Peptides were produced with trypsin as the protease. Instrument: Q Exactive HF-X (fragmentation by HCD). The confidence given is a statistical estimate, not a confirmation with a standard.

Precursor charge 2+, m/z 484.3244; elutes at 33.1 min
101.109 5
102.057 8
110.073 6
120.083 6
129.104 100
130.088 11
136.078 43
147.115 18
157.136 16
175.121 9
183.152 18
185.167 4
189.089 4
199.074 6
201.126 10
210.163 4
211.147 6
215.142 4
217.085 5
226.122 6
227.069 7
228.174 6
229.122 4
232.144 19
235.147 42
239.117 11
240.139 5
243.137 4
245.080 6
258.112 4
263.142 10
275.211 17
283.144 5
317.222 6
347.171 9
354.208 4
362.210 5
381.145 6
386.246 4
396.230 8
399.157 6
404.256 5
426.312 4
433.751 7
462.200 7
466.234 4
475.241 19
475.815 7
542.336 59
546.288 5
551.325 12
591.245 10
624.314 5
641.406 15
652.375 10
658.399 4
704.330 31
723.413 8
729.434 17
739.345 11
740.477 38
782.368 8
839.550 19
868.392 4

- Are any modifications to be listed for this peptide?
  No, none to report.

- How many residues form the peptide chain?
  9 amino acid residues.

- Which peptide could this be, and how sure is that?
  KVVVPQGLK (prob. 0.99)

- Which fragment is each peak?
  129.104 [y1-H2O+] | 542.336 [y5+] | 740.477 [y7+] | 839.550 [y8+] | 147.115 [y1+] | 641.406 [y6+] | 130.088 [y1-NH3+] | 396.230 [internal PQGL] | 475.815 [precursor-NH3++] | 211.147 [b2-NH3+] | 317.222 [y3+] | 228.174 [b2+] | 283.144 [internal PQG] | 101.109 [a1+] | 210.163 [b2-H2O+] | 426.312 [b4+]